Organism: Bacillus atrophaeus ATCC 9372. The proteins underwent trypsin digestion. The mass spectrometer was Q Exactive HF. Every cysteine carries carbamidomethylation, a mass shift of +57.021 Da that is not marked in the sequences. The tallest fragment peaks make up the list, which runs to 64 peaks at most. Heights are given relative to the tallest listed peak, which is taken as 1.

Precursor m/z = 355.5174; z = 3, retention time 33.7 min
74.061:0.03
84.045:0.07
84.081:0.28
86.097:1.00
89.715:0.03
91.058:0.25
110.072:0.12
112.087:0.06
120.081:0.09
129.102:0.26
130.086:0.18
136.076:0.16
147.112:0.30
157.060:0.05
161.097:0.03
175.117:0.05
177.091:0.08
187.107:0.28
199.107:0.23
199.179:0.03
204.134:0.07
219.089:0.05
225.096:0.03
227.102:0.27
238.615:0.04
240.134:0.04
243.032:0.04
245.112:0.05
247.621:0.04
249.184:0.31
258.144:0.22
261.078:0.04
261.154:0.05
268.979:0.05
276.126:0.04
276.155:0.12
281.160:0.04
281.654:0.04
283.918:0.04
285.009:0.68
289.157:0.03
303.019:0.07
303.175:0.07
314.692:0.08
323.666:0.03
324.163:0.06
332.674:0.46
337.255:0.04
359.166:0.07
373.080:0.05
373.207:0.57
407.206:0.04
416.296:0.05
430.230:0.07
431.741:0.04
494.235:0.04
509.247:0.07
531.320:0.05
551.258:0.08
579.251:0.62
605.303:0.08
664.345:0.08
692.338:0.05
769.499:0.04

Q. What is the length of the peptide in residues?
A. Number of residues: 9.

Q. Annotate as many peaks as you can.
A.
- 147.112: y1
- 74.061: y1^2
- 276.155: y2
- 373.207: y3
- 187.107: y3^2
- 431.741: y7^2
- 359.166: b3
- 579.251: b5
- 692.338: b6
- 129.102: y1-H2O
- 130.086: y1-NH3
- 258.144: y2-H2O
- 551.258: a5
- 664.345: a6
- 199.107: PE-CO internal
- 227.102: PE internal
- 84.045: immonium E-H2O
- 84.081: immonium K-NH3
- 86.097: immonium L/I
- 112.087: immonium R-NH3
- 136.076: immonium Y

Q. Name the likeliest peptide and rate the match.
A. SDRYGLPEK 0.99

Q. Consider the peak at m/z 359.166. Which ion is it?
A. What appears at m/z 359.166 is b3, namely the first 3 residues (SDR), charge 1+.

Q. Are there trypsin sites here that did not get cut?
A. 1 (after R3).

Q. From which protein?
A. Ribonuclease R (rnr, A0ABM5M0Y5), residues 60 to 68.